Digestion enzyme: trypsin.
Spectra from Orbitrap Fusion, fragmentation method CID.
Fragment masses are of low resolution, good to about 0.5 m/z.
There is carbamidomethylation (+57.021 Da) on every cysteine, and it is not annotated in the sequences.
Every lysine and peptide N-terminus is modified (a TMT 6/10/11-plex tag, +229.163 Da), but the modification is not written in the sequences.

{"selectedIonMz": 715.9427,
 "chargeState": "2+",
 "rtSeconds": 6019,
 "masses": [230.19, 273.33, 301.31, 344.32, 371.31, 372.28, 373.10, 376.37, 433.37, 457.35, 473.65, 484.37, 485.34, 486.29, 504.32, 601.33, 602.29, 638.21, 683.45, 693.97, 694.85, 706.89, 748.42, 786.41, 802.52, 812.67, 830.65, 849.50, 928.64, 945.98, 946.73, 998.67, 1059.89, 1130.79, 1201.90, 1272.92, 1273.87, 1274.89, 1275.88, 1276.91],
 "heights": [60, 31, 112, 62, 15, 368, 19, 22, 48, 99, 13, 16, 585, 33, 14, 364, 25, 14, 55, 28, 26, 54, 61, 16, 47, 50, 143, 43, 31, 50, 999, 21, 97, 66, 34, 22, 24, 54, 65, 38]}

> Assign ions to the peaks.
ion	m/z
y1	376.37
y2	433.37
y3	504.32
y4	601.33
y5	748.42
y6	849.50
y7	946.73
y8	1059.89
y9	1130.79
b1	301.31
b2	372.28
b3	485.34
b5	683.45
b6	830.65
b8	998.67
y7-H2O	928.64
b6-H2O	812.67
a1	273.33
a2	344.32
a3	457.35
a6	802.52
p-H2O²⁺	706.89
b2 iso1	373.10
y4 iso1	602.29

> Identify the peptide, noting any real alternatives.
AALPTFPAGK, near certain

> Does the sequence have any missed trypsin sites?
Zero.